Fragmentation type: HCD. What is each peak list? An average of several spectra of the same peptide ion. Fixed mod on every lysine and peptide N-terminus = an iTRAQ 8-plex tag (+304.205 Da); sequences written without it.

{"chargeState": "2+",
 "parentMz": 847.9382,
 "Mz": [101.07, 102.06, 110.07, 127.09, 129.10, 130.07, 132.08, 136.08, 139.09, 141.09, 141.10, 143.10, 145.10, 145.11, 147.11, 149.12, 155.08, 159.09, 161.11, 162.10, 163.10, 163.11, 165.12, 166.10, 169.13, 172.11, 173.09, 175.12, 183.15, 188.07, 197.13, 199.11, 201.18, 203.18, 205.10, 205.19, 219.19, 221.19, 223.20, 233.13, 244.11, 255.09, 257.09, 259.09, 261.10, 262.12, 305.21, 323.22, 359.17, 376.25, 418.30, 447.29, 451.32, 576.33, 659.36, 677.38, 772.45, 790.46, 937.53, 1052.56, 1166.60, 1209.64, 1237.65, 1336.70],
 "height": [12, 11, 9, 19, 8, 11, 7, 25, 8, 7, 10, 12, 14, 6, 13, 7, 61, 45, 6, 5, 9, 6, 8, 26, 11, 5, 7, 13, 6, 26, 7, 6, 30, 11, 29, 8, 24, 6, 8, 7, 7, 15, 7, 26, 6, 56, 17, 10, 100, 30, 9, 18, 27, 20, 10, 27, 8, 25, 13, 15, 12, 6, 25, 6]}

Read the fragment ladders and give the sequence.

Precursor m/z = 847.9382, charge = 2+, neutral mass = 1693.862 Da.

y-ion ladder, read starting at the C-terminus, from H2O plus a proton (19.018):
y1 205.10: +186.08 = W
y2 262.12: +57.02 = G
y3 359.17: +97.05 = P
MH+ minus the last y ion: 1335.70 = a gap, left open

Start at 1.007 (a proton) and follow the b series from the N-terminus:
b1 376.25: +375.24 = A with the terminal +304.21
b2 447.29: +71.04 = A
b3 576.33: +129.04 = E
b4 677.38: +101.05 = T
b5 790.46: +113.08 = L/I
b6 937.53: +147.07 = F
b7 1052.56: +115.03 = perhaps D
b ion 1166.60: +114.04 = perhaps N, or G + G
b ion 1237.65: +71.05 = A
b ion 1336.70: +99.05 = V
From the final b ion to the full peptide (MH+, water subtracted): 340.16 = a gap, left open

These singly charged ions give only part of the sequence: AAETLF[115.03 Da][114.04 Da]AVPGW. I and L are not distinguished.

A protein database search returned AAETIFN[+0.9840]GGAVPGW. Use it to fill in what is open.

The gap of 115.03 is N[+0.9840], calculated 115.027.
The gap of 114.04 is GG, calculated 114.043.
The whole peptide comes to 1693.862 Da, against 1693.862 measured.

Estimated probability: 99%
Assigned peaks: E immonium 102.06, int. PG-CO 127.09, int. PG 155.08, W immonium 159.09, int. VP-CO 169.13, int. VP 197.13, y1 205.10, y2-H2O 244.11, y2 262.12, tag ion 305.21, y3 359.17, b1 376.25, b2 447.29, b3 576.33, b4-H2O 659.36, b4 677.38, b5-H2O 772.45, b5 790.46, b6 937.53, b7 1052.56, b9 1166.60, a10 1209.64, b10 1237.65, b11 1336.70